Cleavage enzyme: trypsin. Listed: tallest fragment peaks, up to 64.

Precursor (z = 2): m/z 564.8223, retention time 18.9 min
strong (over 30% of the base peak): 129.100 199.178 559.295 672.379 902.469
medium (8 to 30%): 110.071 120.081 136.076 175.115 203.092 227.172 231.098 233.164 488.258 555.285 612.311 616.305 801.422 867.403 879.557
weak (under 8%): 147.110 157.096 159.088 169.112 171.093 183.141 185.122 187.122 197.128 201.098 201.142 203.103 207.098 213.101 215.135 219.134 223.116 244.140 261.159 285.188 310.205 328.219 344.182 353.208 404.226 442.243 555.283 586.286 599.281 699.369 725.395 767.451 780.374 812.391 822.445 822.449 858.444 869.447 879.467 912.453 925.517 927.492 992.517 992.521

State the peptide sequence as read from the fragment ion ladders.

A neutral mass of 1127.630 Da follows from the precursor at m/z 564.8223 with charge 2+.

For the y series, read from the C-terminus and start from water plus a proton (19.018):
y(n) 488.258: +469.240 = an unresolved gap
y(n) 559.295: +71.037 = A
y(n) 672.379: +113.084 = L/I
y(n) 801.422: +129.043 = E
y(n) 902.469: +101.047 = T
Beyond the last y ion, up to the whole peptide (MH+): 226.17 = possibly L/I + L/I

b-ion series, N-terminus onward, starting at 1.007 (a proton):
b2 227.172: +226.165 = possibly L/I + L/I
b3 328.219: +101.047 = T

These singly charged ions give only part of the sequence: (226.165 Da)TELA(469.240 Da). L = Leu or Ile.

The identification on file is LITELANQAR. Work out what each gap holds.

226.165 Da is LI, whose residues add up to 226.168.
469.240 Da is NQAR, whose residues add up to 469.240.
Its calculated mass is 1127.630 Da, and the precursor gives 1127.630.

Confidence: near certain, 99%
Fragment annotation: 199.18 [a2]; 203.10 [int. TE-CO]; 227.17 [b2]; 231.10 [int. TE]; 328.22 [b3]; 344.18 [int. ITE]; 488.26 [y4]; 559.30 [y5]; 672.38 [y6]; 801.42 [y7]; 902.47 [y8]